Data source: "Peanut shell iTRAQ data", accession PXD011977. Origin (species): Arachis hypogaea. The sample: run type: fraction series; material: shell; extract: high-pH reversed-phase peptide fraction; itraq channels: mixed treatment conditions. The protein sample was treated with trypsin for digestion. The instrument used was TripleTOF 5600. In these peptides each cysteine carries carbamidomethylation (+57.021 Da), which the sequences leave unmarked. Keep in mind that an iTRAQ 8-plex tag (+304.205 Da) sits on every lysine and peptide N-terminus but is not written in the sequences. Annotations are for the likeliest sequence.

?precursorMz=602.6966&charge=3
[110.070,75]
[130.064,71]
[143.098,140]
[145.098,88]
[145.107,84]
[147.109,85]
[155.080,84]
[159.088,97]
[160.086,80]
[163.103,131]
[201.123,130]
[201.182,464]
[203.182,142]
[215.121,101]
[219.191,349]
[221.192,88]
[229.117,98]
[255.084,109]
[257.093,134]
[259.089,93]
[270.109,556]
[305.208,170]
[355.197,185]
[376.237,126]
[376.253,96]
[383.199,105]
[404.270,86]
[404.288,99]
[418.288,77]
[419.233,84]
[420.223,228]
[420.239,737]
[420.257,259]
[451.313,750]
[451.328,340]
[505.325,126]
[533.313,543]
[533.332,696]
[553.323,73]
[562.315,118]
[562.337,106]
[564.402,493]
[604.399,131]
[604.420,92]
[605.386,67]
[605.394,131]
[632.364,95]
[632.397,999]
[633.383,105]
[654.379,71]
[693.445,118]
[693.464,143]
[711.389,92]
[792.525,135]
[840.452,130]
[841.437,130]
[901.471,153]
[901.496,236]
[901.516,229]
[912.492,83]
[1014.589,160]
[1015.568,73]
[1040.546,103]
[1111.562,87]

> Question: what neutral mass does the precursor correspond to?
1805.068 Da = 3 × (m/z − 1.00728).

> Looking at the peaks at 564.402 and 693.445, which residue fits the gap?
Gap of 129.043 observed, consistent with residue mass 129.043 for glutamate (E).

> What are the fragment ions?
[(632.40, "b(3)+"), (451.31, "y(1)+"), (420.24, "b(1)+"), (533.33, "b(2)+"), (270.11, "int. PGD"), (564.40, "y(2)+"), (901.50, "b(6)+"), (1014.59, "b(7)+"), (792.53, "y(4)+"), (604.40, "a(3)+"), (505.33, "a(2)+"), (693.45, "y(3)+")]

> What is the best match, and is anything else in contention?
DLVPGDIVELK, 0.99

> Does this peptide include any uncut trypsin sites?
Zero.

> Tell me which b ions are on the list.
b1, b2, b3, b6 and b7.

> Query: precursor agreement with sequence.
Taking 602.6993 as the calculated m/z, the error equals -4.4 ppm.

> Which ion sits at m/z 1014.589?
The peak at m/z 1014.589 comes from b(7)+, that is, the first 7 residues (DLVPGDI), charge 1+.